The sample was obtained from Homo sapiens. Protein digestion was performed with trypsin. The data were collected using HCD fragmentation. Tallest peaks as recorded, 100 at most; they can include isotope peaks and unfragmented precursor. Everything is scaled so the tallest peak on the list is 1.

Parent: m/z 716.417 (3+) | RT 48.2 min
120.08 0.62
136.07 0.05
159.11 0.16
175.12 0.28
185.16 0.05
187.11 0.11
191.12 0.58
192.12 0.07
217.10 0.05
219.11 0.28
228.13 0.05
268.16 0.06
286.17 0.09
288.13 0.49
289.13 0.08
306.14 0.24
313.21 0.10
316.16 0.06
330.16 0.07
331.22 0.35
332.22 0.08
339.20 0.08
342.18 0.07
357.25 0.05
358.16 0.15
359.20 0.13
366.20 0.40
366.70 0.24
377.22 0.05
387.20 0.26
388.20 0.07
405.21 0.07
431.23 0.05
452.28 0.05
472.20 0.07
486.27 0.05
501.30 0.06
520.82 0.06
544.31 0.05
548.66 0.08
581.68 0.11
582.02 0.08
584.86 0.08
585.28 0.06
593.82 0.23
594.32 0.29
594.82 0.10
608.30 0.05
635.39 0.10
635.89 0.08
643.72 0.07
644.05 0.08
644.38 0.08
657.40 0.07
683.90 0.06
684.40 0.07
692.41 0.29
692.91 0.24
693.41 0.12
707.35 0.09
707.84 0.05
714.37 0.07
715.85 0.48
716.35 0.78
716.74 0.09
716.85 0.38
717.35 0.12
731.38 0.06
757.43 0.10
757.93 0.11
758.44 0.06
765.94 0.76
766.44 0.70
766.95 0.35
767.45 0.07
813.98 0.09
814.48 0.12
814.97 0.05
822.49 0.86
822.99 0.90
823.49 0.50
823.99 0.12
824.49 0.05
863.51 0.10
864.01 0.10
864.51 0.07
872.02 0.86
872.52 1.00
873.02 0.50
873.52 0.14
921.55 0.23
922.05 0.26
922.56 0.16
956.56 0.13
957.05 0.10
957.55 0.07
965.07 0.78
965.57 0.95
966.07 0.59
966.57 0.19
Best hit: AFSVVLFNTKNRILIQQR
Confidence: 99%
Chemical formula: C98H163N29O25
From protein: Isopentenyl-diphosphate delta-isomerase 2 (IDI2, Q9BXS1)
Residues: 53-70
Taxon: Homo sapiens
Neutral mass: 2146.229 Da
Stretches of unproven order: A1-F2, N11-I13
Fragment annotation: 872.52: y14 2+ isotope | 965.57: y16 2+ isotope | 822.99: y13 2+ isotope | 822.49: y13 2+ | 872.02: y14 2+ | 965.07: y16 2+ | 765.94: y12 2+ | 766.44: y12 2+ isotope | 120.08: immonium F | 966.07: y16 2+ 2nd isotope | 191.12: a2 | 823.49: y13 2+ 2nd isotope | 873.02: y14 2+ 2nd isotope | 288.13: b3-H2O | 766.95: y12 2+ 2nd isotope | 692.41: y11 2+ | 175.12: y1 | 219.11: b2 | 922.05: y15 2+ isotope | 387.20: b4-H2O | 692.91: y11 2+ isotope | 306.14: b3 | 921.55: y15 2+ | 966.57: y16 2+ 3rd isotope | 159.11: SV-CO internal | 922.56: y15 2+ 2nd isotope | 873.52: y14 2+ 3rd isotope | 956.56: y16-NH3 2+ | 693.41: y11 2+ 2nd isotope | 814.48: y13-NH3 2+ isotope | 823.99: y13 2+ 3rd isotope | 757.93: y12-NH3 2+ isotope | 187.11: SV internal | 957.05: y16-NH3 2+ isotope | 635.39: y10 2+ | 757.43: y12-NH3 2+ | 863.51: y14-NH3 2+ | 864.01: y14-NH3 2+ isotope | 286.17: SVV internal | 813.98: y13-NH3 2+ | 635.89: y10 2+ isotope | 644.38: y16 3+ 2nd isotope | 289.13: b3-H2O isotope | 584.86: y9 2+ | 644.05: y16 3+ isotope | 767.45: y12 2+ 3rd isotope | 957.55: y16-NH3 2+ 2nd isotope | 405.21: b4 | 684.40: y11-NH3 2+ isotope | 657.40: y5 | 864.51: y14-NH3 2+ 2nd isotope | 643.72: y16 3+ | 192.12: a2 isotope | 388.20: b4-H2O isotope | 758.44: y12-NH3 2+ 2nd isotope | 268.16: SVV-H2O internal | 683.90: y11-NH3 2+ | 520.82: y8 2+ | 431.23: y3 | 486.27: b5-H2O | 814.97: y13-NH3 2+ 2nd isotope | 377.22: a4 | 544.31: y4